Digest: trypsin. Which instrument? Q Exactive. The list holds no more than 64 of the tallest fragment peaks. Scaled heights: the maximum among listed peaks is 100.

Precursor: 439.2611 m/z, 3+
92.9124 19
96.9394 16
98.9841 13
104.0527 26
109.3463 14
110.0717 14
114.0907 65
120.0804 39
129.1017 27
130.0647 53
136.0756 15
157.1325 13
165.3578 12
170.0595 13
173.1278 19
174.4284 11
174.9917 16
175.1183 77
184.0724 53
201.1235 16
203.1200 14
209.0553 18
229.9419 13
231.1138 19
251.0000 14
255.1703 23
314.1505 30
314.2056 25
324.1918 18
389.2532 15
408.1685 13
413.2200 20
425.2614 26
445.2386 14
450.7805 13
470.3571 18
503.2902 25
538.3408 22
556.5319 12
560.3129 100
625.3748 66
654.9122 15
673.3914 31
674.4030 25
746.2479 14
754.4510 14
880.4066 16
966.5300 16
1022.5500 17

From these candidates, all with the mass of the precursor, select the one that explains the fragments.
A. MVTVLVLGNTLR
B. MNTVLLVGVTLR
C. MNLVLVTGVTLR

Best fit: A
b and y ions matched in the spectrum: 6 for A, 2 for B and 2 for C.

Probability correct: 99%
Labelled peaks: 104.0527 Imm-M | 175.1183 y1+ | 203.1200 a2+ | 231.1138 b2+ | 314.1505 b3-H2O+ | 314.2056 int TVL | 389.2532 y3+ | 413.2200 b4-H2O+ | 503.2902 y4+ | 560.3129 y5+ | 625.3748 b6-H2O+ | 673.3914 y6+ | 754.4510 y7-H2O+